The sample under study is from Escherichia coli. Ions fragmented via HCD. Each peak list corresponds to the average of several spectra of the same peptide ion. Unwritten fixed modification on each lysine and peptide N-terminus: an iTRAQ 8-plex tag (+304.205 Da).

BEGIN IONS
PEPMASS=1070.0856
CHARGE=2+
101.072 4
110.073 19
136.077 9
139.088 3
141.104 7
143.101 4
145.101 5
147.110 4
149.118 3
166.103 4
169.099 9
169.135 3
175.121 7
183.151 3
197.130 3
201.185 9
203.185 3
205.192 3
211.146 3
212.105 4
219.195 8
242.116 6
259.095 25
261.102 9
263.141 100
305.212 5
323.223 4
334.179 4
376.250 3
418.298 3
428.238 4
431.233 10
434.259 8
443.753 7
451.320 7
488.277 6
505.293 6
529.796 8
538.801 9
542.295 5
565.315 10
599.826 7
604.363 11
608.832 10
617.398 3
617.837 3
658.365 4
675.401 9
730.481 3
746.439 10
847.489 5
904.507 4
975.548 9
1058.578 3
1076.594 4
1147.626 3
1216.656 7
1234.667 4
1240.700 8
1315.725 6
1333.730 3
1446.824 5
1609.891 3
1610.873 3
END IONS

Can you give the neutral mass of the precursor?
Neutral mass: 2138.157 Da; formula: (m/z − 1.00728) × 2.

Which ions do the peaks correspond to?
y2+ = 263.141 | y3+ = 334.179 | y4+ = 431.233 | b1+ = 434.259 | b2+ = 505.293 | b3+ = 604.363 | b4+ = 675.401 | b5+ = 746.439 | b6+ = 847.489 | b7+ = 904.507 | b8+ = 975.548 | b9+ = 1076.594 | b10+ = 1147.626 | b11+ = 1234.667 | b12+ = 1333.730 | b13+ = 1446.824 | b14+ = 1609.891 | b9-H2O+ = 1058.578 | b11-H2O+ = 1216.656 | b12-H2O+ = 1315.725 | PA-CO internal = 141.104 | PA internal = 169.099 | VP-CO internal = 169.135 | VP internal = 197.130 | imm(Y) = 136.077 | cleaved tag = 305.212 | b14+ 13C = 1610.873

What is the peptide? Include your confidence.
EAVAATGATASVIYVPAPF
Conf.: 99%
Close rivals: none found

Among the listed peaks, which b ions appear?
b1, b2, b3, b4, b5, b6, b7, b8, b9, b10, b11, b12, b13 and b14.

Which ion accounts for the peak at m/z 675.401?
The signal at m/z 675.401 is annotated b4+: the first 4 residues (EAVA), charge 1+.

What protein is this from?
Succinate--CoA ligase [ADP-forming] subunit alpha (sucD, P0AGE9), residues 59 to 77.